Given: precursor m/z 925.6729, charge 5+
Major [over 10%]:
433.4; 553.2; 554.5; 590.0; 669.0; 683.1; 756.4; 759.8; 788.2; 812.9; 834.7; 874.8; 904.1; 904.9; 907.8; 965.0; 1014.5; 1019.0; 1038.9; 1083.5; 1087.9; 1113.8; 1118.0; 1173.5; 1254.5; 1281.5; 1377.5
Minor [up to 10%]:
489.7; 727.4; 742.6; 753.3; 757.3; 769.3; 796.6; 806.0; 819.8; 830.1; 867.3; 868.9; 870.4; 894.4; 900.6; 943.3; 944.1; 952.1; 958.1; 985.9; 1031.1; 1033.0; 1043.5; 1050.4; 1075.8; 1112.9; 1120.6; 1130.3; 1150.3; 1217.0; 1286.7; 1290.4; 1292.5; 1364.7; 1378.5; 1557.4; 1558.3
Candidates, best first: {"(+229.16)-K(+229.16)YDLEAWFPYQK(+229.16)EYK(+229.16)ELVSC(+57.02)SNC(+57.02)TDYQSR": "confident"}
Calculated monoisotopic mass: 4623.3226 Da; Error: +1.2 ppm; Matched intensity: 39%; Bonds covered: 13 of 28; From protein: Serine--tRNA ligase, cytoplasmic (SES1, P07284); Protein positions: 351-379; Protein's organism: Saccharomyces cerevisiae; Stretches of unproven order: K1-Y2, L4-E5, P9-Y10, Q11-V18, N22-C23, T24-D25, Y26-R29
Assignments: y4 (553.2) | y6 +TD (769.3) | y8 +NC(+57.02) (1043.5) | y9 +S (1130.3) | y10 +C(+57.02) (1290.4) | y11 +S (1377.5) | y19+++ (952.1) | y21++ +PY (1557.4) | y22+++ +F (1087.9) | y24+++ +AW (1173.5) | y27+++ +DLE (1292.5) | b3++ +(+229.16)-K(+229.16)YD (433.4) | b5++ +LE (554.5) | b6++ +A (590.0) | b7 +W (1364.7) | b7++ (683.1) | b8++ +F (756.4) | b18+++ (1083.5) | y15++ or y21+++ (1038.9) | y11 13C (1378.5)

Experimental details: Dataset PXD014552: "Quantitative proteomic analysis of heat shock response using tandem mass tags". The sample is from Saccharomyces cerevisiae. MS2 resolution: low (0.5 m/z tolerance).